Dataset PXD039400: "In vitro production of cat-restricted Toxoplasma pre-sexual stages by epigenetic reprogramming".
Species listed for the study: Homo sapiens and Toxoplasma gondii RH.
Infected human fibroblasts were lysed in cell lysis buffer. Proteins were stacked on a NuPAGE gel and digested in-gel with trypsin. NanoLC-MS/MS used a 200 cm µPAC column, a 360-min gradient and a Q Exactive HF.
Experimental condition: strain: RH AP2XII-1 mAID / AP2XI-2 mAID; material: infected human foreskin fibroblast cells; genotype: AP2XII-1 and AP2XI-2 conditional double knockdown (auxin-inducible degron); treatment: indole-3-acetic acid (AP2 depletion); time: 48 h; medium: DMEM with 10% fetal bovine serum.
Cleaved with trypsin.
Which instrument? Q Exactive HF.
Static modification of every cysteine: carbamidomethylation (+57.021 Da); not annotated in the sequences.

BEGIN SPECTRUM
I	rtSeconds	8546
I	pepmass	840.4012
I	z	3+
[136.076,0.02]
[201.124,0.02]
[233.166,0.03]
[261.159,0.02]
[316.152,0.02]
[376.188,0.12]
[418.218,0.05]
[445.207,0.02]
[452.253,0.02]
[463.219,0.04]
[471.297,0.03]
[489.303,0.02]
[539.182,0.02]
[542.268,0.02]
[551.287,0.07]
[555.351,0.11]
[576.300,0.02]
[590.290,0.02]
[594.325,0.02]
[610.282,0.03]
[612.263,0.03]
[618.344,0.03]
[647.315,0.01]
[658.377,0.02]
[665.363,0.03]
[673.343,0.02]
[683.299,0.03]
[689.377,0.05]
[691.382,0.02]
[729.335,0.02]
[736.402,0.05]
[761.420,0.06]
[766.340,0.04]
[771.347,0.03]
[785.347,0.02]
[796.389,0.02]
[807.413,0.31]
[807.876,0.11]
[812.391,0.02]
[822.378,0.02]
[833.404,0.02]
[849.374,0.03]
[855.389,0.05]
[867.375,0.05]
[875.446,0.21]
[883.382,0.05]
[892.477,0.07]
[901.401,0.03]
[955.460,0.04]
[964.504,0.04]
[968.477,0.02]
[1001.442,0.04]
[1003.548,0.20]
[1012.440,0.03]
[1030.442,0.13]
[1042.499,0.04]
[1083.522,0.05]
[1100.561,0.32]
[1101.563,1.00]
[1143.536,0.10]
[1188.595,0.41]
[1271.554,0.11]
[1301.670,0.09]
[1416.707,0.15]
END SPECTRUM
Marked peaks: 1101.563 is y12-NH3 | 1100.561 is y12-H2O | 1003.548 is y11 | 1030.442 is b9 | 551.287 is y12-NH3²⁺ | 736.402 is y8 | 883.382 is b8-H2O | 1012.440 is b9-H2O | 901.401 is b8 | 665.363 is y7 | 452.253 is y4 | 136.076 is immonium Y | 594.325 is y6 | 201.124 is y2-NH3
Best candidate: EEEQGAKEEEELDPVAAAAAAYAK
Estimated probability: 90%
Molecular formula: C107H167N27O43
Calculated monoisotopic mass: 2518.1711 Da
Explained intensity: 40%
Organism: Toxoplasma gondii